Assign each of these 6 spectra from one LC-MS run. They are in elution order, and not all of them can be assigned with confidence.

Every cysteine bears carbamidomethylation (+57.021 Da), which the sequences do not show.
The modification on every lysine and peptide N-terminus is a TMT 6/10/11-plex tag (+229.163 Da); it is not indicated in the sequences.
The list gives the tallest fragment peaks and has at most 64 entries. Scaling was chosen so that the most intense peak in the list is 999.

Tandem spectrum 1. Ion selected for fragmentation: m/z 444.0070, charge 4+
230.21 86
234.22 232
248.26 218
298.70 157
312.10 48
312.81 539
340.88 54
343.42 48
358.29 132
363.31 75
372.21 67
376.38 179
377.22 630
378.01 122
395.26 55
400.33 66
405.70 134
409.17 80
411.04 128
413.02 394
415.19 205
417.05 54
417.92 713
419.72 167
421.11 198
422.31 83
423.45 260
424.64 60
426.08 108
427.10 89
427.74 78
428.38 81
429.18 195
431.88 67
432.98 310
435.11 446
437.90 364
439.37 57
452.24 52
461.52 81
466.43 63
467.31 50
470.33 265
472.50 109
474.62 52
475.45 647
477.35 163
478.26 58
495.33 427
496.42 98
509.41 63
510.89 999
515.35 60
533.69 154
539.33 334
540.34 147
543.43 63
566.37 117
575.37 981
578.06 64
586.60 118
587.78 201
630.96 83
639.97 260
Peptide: QHEEAN(+0.98)KTK (confidence 0.98)
Calculated mass: 1772.0037 Da | Precursor error: -2.7 ppm | Measured neutral mass: 1771.999 Da | Stretches of unproven order: none
Labelled peaks: 248.26 [b2++] | 312.81 [b3++] | 358.29 [b1] | 376.38 [y1] | 377.22 [b4++] | 413.02 [b5++] | 417.92 [y3++] | 432.98 [b7+++] | 470.33 [b6++] | 475.45 [y4++] | 477.35 [y2] | 495.33 [b2] | 496.42 [b2 M+1] | 510.89 [y5++] | 575.37 [y6++] | 639.97 [y7++ or b7-H2O++]

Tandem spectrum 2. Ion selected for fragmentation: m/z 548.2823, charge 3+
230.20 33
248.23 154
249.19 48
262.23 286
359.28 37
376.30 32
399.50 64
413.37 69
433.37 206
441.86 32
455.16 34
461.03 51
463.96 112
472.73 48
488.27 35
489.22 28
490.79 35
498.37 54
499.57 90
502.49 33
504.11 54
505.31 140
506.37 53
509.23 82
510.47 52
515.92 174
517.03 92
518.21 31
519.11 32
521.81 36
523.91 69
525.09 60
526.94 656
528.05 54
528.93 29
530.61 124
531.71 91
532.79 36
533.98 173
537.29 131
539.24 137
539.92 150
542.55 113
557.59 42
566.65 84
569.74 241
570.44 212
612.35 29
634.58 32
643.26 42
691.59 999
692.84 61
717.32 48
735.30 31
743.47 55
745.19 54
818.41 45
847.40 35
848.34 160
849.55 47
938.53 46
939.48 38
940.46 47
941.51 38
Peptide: RENPVTPDQN(+0.98)SR (confidence 0.80); or RENPVTPDQ(+0.98)NSR (confidence 0.10)
Measured neutral mass: 1641.825 Da
Labelled peaks, taking the likeliest candidate: 262.23 [y2] | 463.96 [b6++] | 505.31 [y4] | 506.37 [y4 M+1] | 542.55 [precursor-H2O+++] | 569.74 [b8++] | 612.35 [b3-NH3] | 691.59 [b10++] | 717.32 [y6] | 818.41 [y7]

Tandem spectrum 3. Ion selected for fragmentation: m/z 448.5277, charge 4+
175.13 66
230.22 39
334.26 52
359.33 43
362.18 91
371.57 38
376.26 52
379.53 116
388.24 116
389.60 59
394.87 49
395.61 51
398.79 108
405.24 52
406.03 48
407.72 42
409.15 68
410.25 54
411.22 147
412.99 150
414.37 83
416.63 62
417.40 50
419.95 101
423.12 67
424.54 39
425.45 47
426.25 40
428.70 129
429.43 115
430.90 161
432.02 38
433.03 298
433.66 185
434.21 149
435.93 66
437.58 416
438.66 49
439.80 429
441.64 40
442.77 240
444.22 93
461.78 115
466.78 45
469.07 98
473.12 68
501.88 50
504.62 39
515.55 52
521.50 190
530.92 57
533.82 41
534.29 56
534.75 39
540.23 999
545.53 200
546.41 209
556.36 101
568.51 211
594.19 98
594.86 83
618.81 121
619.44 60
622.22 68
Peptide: GTKFHQSIGK picked at isotope +1 (confidence 0.35); or none of these (confidence 0.65)
Measured neutral mass: 1790.082 Da (M+1 peak)
Labelled peaks: 376.26 [y1] | 388.24 [b2] | 546.41 [y3]

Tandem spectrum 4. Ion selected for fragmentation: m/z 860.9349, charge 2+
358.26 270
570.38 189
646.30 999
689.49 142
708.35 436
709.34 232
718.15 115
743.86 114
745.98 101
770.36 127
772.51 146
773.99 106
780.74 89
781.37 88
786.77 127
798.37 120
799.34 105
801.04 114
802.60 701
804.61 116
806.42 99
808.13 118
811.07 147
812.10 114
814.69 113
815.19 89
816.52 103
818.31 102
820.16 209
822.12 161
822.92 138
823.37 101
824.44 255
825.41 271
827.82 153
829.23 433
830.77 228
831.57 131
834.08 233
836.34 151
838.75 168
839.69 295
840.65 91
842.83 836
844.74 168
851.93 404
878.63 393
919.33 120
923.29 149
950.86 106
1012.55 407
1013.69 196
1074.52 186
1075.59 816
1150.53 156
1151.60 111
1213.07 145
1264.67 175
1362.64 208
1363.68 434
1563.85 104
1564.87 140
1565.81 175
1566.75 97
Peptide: QVTMLTGN(+0.98)GGGWNR (confidence 0.55); or none of these (confidence 0.45)
Measured neutral mass: 1719.855 Da
Labelled peaks: 358.26 [b1] | 646.30 [y6] | 689.49 [b4] | 802.60 [b5] | 818.31 [y8] | 851.93 [precursor-H2O++] | 919.33 [y9] | 1075.59 [b8] | 1264.67 [y12] | 1363.68 [y13]

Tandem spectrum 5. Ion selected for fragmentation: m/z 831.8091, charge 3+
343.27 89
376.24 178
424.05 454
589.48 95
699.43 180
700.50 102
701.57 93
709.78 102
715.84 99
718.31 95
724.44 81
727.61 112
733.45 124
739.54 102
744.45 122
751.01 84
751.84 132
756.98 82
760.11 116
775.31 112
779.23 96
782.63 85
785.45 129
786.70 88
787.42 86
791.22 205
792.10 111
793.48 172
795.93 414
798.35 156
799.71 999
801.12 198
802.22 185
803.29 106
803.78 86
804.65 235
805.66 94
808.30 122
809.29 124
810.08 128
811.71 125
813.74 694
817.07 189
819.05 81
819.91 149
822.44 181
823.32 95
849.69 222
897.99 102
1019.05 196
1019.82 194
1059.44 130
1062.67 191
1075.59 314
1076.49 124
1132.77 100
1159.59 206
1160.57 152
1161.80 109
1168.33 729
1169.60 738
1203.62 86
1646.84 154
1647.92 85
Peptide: LINEMGGMQQVTDLKK picked at isotope +1 (confidence 0.98)
Calculated mass: 2491.4111 Da | Measured neutral mass: 2492.405 Da (M+1 peak) | Stretches of unproven order: N3-E4, M5-G6, T12-D13
Labelled peaks: 343.27 [b1] | 376.24 [y1] | 424.05 [y3++] | 699.43 [b4] | 700.50 [b4 M+1] | 709.78 [y8++] | 715.84 [b11++] | 733.45 [y2] | 775.31 [y9++] | 803.78 [y10++] | 897.99 [y12++] | 1019.05 [y14++] | 1062.67 [y5] | 1075.59 [b8 or y15++] | 1161.80 [y6] | 1203.62 [b9] | 1646.84 [b13] | 1647.92 [b13 M+1]

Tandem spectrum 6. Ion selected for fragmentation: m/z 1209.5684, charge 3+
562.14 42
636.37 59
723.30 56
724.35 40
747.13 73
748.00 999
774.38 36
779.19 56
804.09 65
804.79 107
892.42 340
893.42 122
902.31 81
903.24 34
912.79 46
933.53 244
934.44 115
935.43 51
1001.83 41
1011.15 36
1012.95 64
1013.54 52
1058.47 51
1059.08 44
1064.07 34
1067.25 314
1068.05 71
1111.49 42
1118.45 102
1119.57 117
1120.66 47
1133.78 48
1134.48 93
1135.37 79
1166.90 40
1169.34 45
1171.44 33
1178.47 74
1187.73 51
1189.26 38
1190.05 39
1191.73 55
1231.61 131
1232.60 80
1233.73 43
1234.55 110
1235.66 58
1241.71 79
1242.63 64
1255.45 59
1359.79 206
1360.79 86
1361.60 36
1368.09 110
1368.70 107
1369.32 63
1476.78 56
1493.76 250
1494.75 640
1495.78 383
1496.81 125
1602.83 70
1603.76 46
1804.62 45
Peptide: DTMSDLPEIQNGASNSEIPYN(+0.98)GEPLSWFQR picked at isotope +1 (confidence 0.55); or DTMSDLPEIQN(+0.98)GASNSEIPYNGEPLSWFQR picked at isotope +1 (confidence 0.25); or DTMSDLPEIQNGASN(+0.98)SEIPYNGEPLSWFQR picked at isotope +1 (confidence 0.05)
Measured neutral mass: 3625.683 Da (M+1 peak)
Labelled peaks, taking the likeliest candidate: 636.37 [y4] | 723.30 [y5] | 748.00 [y12++] | 804.79 [y13++] | 892.42 [b6] | 893.42 [b6 M+1] | 902.31 [b15++] | 933.53 [y7] | 934.44 [y7 M+1] | 1012.95 [y17++] | 1118.45 [b8] | 1119.57 [y9] | 1120.66 [y9 M+1] | 1134.48 [y20++] | 1187.73 [b20-H2O++] | 1231.61 [b9] | 1232.60 [b9 M+1] | 1234.55 [y10] | 1235.66 [y10 M+1] | 1359.79 [b10] | 1360.79 [b10 M+1] | 1368.09 [y24++] | 1476.78 [y12-H2O] | 1494.75 [y12]

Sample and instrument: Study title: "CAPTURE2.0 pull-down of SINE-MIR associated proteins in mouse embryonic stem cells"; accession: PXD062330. This one is from Mus musculus. Sample details: strain: embryonic stem cells; material: cells; extract: CAPTURE2.0 biotin pull-down (biotinylated dCas9 with MIR-targeting sgRNAs). enzyme=trypsin. The mass spectrometer used was Orbitrap Eclipse, with CID as the fragmentation method. Fragment tolerance: 0.5 m/z.